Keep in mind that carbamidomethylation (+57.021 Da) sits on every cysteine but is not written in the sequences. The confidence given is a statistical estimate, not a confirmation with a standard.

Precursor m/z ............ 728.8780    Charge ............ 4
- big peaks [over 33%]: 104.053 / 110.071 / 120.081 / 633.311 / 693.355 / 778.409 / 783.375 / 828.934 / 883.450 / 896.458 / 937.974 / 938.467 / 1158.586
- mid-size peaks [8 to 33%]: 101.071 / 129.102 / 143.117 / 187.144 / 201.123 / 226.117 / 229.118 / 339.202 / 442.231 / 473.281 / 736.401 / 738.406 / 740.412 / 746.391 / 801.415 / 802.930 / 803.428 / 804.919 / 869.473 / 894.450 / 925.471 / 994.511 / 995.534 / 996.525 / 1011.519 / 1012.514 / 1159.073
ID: MPQLKPETISMTGLNLFQHLCNLAR, firm
Molecular formula: C127H210N36O36S3 | Theoretical neutral mass: 2911.4871 Da | Intensity explained: 63% | Cleavages seen: 12 of 24 | Species: Homo sapiens | Order not fixed by the main ion series: M1-T8, G13-L14, N15-L16, N22-R25
Fragment matches: 101.071 imm Q | 104.053 imm M | 110.071 imm H | 120.081 imm F | 201.123 int IS | 226.117 int PQ | 339.202 int PQL | 442.231 y7²⁺ | 473.281 y4 | 633.311 y5 | 693.355 y11²⁺ | 746.391 y6 | 778.409 y13²⁺ | 828.934 y14²⁺ | 883.450 y7 | 894.450 y15²⁺ | 925.471 b8 | 937.974 y16²⁺ | 938.467 y16²⁺+i | 994.511 y17²⁺ | 1011.519 y8 | 1012.514 y8+i | 1158.586 y9

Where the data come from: The sample was taken from Homo sapiens. Conditions of this sample: extract: diGly (K-epsilon-GG) ubiquitin remnant enrichment; method: triplex SILAC (light/medium/heavy), basic reversed-phase fractionation, Q Exactive; silac mix: light lenalidomide 1 uM, medium lenalidomide 0.1 uM, heavy DMSO; fraction: 6. The peptides come from proteins digested with trypsin. Ion dissociation was performed by HCD.